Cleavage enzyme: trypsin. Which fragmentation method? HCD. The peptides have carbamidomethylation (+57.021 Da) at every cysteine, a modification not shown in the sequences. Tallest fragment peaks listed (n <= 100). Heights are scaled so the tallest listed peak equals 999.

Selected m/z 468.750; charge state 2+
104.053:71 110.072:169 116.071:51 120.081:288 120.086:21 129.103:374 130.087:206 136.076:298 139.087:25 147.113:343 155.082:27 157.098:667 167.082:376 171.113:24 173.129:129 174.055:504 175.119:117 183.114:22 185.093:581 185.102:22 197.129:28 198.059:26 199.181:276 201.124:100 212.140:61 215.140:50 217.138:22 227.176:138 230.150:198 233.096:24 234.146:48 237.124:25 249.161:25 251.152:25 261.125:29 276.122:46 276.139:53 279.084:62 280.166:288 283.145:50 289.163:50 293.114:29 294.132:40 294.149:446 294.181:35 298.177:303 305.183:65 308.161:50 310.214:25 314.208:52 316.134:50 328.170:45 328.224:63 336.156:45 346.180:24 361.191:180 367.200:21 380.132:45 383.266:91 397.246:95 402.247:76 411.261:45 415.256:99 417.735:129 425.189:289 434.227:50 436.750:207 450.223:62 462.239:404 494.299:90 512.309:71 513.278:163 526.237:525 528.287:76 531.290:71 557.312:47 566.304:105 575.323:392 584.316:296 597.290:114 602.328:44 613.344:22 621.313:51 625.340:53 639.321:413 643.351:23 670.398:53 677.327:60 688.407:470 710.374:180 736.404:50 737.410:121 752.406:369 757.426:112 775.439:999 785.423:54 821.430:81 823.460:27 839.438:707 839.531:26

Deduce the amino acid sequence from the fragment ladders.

At charge 2+, a precursor m/z of 468.750 gives a neutral mass of 935.485 Da.

Series: y; read from: C-terminus; start: water plus a proton (19.018):
y1 147.113: +128.095 = K
y2 294.149: +147.036 = M(+15.99)
y3 425.189: +131.040 = M
y4 526.237: +101.048 = T
y5 639.321: +113.084 = L/I
y6 752.406: +113.085 = L/I
y7 839.438: +87.032 = S
Mass difference, last y ion to MH+: 97.05 = P

Start at 1.007 (a proton) and follow the b series from the N-terminus:
b2 185.093: +184.086 = a gap that fits P + S (order open)
b3 298.177: +113.084 = L/I
b4 411.261: +113.084 = L/I
b5 512.309: +101.048 = T
b6 643.351: +131.042 = M
What is left from the last b ion to MH+ less water: 275.13 = a gap that fits F + Q, or K + M(+15.99) (order open)

The spectrum is assigned to PSLLTMM(ox)K, calculated mass 935.482 Da. Note that the steps do not separate L from I.

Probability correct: 99%
Annotated peaks: 147.113 is y1, 294.149 is y2, 425.189 is y3, 526.237 is y4, 639.321 is y5, 752.406 is y6, 839.438 is y7, 185.093 is b2, 298.177 is b3, 411.261 is b4, 512.309 is b5, 643.351 is b6, 129.103 is y1-H2O, 130.087 is y1-NH3, 230.150 is y2-CH4SO, 276.139 is y2-H2O, 361.191 is y3-CH4SO, 462.239 is y4-CH4SO, 575.323 is y5-CH4SO, 621.313 is y5-H2O, 688.407 is y6-CH4SO, 775.439 is y7-CH4SO, 821.430 is y7-H2O, 167.082 is b2-H2O, 280.166 is b3-H2O, 494.299 is b5-H2O, 625.340 is b6-H2O, 157.098 is a2, 383.266 is a4, 436.750 is parent-CH4SO^2+, 173.129 is int. SL-CO, 183.114 is int. SL-H2O, 197.129 is int. LT-H2O, 199.181 is int. LL-CO, 201.124 is int. SL, 215.140 is int. LT, 227.176 is int. LL, 233.096 is int. TM, 279.084 is int. MM(ox), 310.214 is int. LLT-H2O, 314.208 is int. SLL, 328.170 is int. LTM-H2O, 328.224 is int. LLT, 346.180 is int. LTM, 380.132 is int. TMM(ox), 415.256 is int. SLLT, 104.053 is imm. M